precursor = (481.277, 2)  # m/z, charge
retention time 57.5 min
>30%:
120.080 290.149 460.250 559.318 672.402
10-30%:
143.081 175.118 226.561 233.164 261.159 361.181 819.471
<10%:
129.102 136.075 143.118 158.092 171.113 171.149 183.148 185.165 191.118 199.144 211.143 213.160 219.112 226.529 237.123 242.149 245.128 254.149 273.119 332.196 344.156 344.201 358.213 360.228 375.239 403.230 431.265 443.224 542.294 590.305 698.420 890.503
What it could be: {"AAFLVVADR": "99%"}
Modified residues: none; Formula: C44H72N12O12
Peak labels: 120.080 imm F; 559.318 y(5); 460.250 y(4); 672.402 b(7); 290.149 b(3); 175.118 y(1); 233.164 int(FL-CO); 819.471 y(7); 143.081 b(2); 361.181 y(3); 261.159 int(FL); 344.156 y(3)-NH3; 403.230 b(4); 273.119 y(2)-NH3; 219.112 int(AF); 375.239 a(4); 213.160 int(LV); 332.196 int(AFL); 185.165 int(LV-CO); 191.118 int(AF-CO); 443.224 y(4)-NH3; 360.228 int(FLV); 158.092 y(1)-NH3; 199.144 int(VV); 171.149 int(VV-CO); 890.503 y(8); 171.113 int(VA); 542.294 y(5)-NH3; 431.265 int(AFLV); 143.118 int(VA-CO)

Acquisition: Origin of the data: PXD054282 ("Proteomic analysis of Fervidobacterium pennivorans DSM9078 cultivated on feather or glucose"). Derived from Fervidobacterium pennivorans DSM 9078. Conditions of this sample: strain: DSM 9078; genome: CP003260. Proteolytic enzyme: trypsin. The measurements were made on Orbitrap Exploris 480.